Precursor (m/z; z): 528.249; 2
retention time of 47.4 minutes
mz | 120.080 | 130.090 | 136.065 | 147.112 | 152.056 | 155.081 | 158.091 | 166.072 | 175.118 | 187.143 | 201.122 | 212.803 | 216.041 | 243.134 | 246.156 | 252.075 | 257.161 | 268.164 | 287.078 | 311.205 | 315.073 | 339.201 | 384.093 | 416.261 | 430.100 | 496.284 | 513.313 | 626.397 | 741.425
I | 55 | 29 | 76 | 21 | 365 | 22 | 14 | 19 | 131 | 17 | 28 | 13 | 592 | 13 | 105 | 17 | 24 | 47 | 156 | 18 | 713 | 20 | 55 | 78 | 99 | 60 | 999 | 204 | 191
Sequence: Y(ph)ADLPGIAR (99%)
Modified residues: phosphorylation on Y1
Chemical formula: C44H71N12O16P
Share of listed intensity explained: 83%
Cleavages seen: 6 of 8
Protein: Dynactin subunit 2 (DCTN2, Q13561)
Position in protein: 6-14
Organism: Homo sapiens
Annotation: y1 175.118, y2 246.156, y4 416.261, y5 513.313, y5++ 257.161, y6 626.397, y7 741.425, b2 315.073, b3 430.100, y1-NH3 158.091, y5-NH3 496.284, a1 216.041, a2 287.078, internal-PG 155.081, internal-LPG 268.164, internal-PGIA 339.201

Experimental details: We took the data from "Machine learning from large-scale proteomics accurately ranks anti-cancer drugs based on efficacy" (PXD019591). Source species: Homo sapiens. Proteins were subjected to digestion with trypsin. These spectra were measured on Q Exactive Plus.